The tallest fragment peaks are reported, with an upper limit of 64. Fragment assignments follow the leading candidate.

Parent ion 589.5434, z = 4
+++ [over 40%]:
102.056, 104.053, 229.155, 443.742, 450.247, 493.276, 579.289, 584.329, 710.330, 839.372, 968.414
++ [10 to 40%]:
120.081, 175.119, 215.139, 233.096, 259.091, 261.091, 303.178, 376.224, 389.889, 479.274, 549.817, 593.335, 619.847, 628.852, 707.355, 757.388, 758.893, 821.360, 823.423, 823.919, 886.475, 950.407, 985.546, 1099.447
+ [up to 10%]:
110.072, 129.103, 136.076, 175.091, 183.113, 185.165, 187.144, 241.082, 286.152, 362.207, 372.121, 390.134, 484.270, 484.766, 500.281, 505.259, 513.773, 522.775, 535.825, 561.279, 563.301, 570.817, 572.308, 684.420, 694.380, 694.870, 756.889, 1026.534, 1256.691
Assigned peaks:
  175.119 y1 +R
  303.178 y2 +Q
  450.247 y3 +F
  579.289 y4 +E
  710.330 y5 +M
  839.372 y6 +E
  968.414 y7 +E
  1099.447 y8 +M
  684.420 b6
  886.475 b8 +SD
  443.742 b8²⁺
  985.546 b9 +V
  493.276 b9²⁺
  549.817 b10²⁺ +L
  593.335 b11²⁺ +S
  1256.691 b12 +A
  628.852 b12²⁺
  758.893 b14²⁺ +ME
  286.152 y2-NH3
  561.279 y4-H2O
  821.360 y6-H2O
  950.407 y7-H2O
  484.270 b9-H2O²⁺
  484.766 b9-NH3²⁺
  584.329 b11-H2O²⁺
  619.847 b12-H2O²⁺
  187.144 internal TL-CO
  215.139 internal TL
  233.096 internal ME-CO
  241.082 internal EE-H2O
  259.091 internal EE
  261.091 internal ME
  372.121 internal MEE-H2O
  390.134 internal MEE
  102.056 immonium E
  104.053 immonium M
  120.081 immonium F
Suggested sequence: RKTLNASDVLSAMEEMEFQR (99%)
Mods: none | Calculated mass: 2354.1359 Da | Error: +3.7 ppm | Intensity explained: 76% | Cleavages seen: 13 of 19 | Protein: DNA polymerase epsilon subunit 3 (POLE3, Q9NRF9) | Position in protein: 61-80 | Protein's organism: Homo sapiens | Measured neutral mass: 2354.144 Da | Residues whose order the peaks leave open: R1-A6, S7-D8

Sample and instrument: Species of origin: Homo sapiens. Sample details: extract: whole proteome; method: triplex SILAC (light/medium/heavy), basic reversed-phase fractionation, Q Exactive; silac mix: light DMSO, medium lenalidomide 1 uM, heavy lenalidomide 10 uM; fraction: 11. Digestion enzyme: trypsin. Fragmented using HCD.